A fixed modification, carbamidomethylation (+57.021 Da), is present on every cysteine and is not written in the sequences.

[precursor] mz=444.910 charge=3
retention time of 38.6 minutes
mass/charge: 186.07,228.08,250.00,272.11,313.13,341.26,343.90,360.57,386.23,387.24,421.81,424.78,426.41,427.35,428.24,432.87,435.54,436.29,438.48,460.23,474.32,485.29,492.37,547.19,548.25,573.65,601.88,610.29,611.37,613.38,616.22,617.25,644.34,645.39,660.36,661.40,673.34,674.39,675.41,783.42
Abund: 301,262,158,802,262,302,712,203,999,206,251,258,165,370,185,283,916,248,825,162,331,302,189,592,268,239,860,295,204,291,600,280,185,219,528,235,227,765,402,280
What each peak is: 386.23 -> y4, 474.32 -> b8²⁺, 485.29 -> y5, 186.07 -> b2, 613.38 -> y6, 424.78 -> b7²⁺, 387.24 -> y4 iso1, 360.57 -> b6²⁺
Proposed peptide: GKELYEQVPAAK, probability 75%
Neutral mass: 1331.708 Da

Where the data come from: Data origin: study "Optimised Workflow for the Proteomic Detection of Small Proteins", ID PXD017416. Sample: Bacillus subtilis subsp. subtilis str. 168. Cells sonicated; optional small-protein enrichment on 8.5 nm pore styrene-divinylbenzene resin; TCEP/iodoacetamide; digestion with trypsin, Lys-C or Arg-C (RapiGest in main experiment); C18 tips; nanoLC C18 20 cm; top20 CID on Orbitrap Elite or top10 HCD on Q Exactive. Conditions of this sample: strain: 168 trp+; material: cells; extract: trypsin digest; method: LTQ Orbitrap Elite, CID. Enzymatic digestion was performed using trypsin. Frag. method: CID. Fragment tolerance: 0.5 m/z.